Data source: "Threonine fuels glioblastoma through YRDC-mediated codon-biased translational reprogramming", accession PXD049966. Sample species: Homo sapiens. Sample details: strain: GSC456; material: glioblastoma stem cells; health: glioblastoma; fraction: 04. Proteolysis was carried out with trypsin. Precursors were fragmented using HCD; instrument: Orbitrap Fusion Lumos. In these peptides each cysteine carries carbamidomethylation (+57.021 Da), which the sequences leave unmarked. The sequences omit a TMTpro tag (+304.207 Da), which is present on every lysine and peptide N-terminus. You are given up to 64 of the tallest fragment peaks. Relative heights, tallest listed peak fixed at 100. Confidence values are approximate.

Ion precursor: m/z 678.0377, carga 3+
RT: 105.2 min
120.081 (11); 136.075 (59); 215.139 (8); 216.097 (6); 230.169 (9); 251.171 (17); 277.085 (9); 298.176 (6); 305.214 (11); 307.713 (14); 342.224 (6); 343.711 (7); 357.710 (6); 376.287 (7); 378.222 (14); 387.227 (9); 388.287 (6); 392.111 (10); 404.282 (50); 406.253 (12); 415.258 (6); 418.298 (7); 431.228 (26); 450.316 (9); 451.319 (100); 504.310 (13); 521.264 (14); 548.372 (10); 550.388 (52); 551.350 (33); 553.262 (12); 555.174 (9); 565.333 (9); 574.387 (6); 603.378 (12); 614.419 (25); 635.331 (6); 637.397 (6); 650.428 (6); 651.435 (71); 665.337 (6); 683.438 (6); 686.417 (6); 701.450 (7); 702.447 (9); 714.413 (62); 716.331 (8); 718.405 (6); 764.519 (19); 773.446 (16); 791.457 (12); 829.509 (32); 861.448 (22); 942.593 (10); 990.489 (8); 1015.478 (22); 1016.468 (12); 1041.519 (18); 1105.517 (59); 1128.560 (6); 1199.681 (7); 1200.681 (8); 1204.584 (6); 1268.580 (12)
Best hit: VFYM(+15.99)EDYLTVK 99%
Mods: oxidation on M4
Intensity explained: 59%
Bond coverage: 10 of 10
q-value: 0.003
Precursor neutral mass: 2031.091 Da
Termini: one end was not made by the enzyme
Residues whose order the peaks leave open: none
Ion assignments:
120.081 (11) (imm(F)); 136.075 (59) (imm(Y)); 215.139 (8) (internal LT); 216.097 (6) (?); 230.169 (9) (?); 251.171 (17) (?); 277.085 (9) (internal M(+15.99)E); 298.176 (6) (?); 305.214 (11) (tag ion); 307.713 (14) (?); 342.224 (6) (?); 343.711 (7) (?); 357.710 (6) (?); 376.287 (7) (a(1)); 378.222 (14) (?); 387.227 (9) (?); 388.287 (6) (?); 392.111 (10) (internal M(+15.99)ED); 404.282 (50) (b(1)); 406.253 (12) (?); 415.258 (6) (?); 418.298 (7) (?); 431.228 (26) (?); 450.316 (9) (?); 451.319 (100) (y(1)); 504.310 (13) (?); 521.264 (14) (?); 548.372 (10) (?); 550.388 (52) (y(2)); 551.350 (33) (b(2)); 553.262 (12) (?); 555.174 (9) (internal YM(+15.99)ED); 565.333 (9) (?); 574.387 (6) (?); 603.378 (12) (?); 614.419 (25) (?); 635.331 (6) (?); 637.397 (6) (?); 650.428 (6) (?); 651.435 (71) (y(3)); 665.337 (6) (?); 683.438 (6) (?); 686.417 (6) (a(3)); 701.450 (7) (?); 702.447 (9) (?); 714.413 (62) (b(3)); 716.331 (8) (?); 718.405 (6) (?); 764.519 (19) (y(4)); 773.446 (16) (?); 791.457 (12) (?); 829.509 (32) (?); 861.448 (22) (b(4)); 942.593 (10) (?); 990.489 (8) (b(5)); 1015.478 (22) (?); 1016.468 (12) (?); 1041.519 (18) (b(6)-CH4SO); 1105.517 (59) (b(6)); 1128.560 (6) (?); 1199.681 (7) (?); 1200.681 (8) (?); 1204.584 (6) (b(7)-CH4SO); 1268.580 (12) (b(7))